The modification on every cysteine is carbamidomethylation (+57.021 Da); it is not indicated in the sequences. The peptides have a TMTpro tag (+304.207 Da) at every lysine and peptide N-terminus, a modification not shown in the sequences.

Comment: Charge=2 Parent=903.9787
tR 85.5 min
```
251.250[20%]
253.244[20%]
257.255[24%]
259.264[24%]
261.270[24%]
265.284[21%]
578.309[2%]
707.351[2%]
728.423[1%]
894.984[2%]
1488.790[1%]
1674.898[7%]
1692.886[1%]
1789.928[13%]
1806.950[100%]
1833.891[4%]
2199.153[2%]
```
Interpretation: TGDEPFQYKN
How sure: 90%
Modified residues: only the fixed ones
Calculated mass: 1805.9445 Da
Error: -0.9 ppm
Explained intensity: 43%
Bond coverage: 4 of 9
Order taken from the database: T1-D3, P5-Q7, Y8-K9
Identified fragments:
```
251.250[20%] "?"
253.244[20%] "?"
257.255[24%] "?"
259.264[24%] "?"
261.270[24%] "?"
265.284[21%] "?"
578.309[2%] "b3"
707.351[2%] "b4"
728.423[1%] "y3"
894.984[2%] "precursor-H2O^2"
1488.790[1%] "?"
1674.898[7%] "b9"
1692.886[1%] "?"
1789.928[13%] "?"
1806.950[100%] "precursor"
1833.891[4%] "?"
2199.153[2%] "?"
```

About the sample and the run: organism=Cricetulus griseus. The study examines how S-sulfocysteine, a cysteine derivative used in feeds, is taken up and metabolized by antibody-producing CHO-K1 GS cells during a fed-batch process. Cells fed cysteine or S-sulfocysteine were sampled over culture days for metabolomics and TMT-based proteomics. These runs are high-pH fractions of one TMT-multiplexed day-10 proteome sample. Digest: trypsin. The mass spectrometer used for acquisition was timsTOF Pro.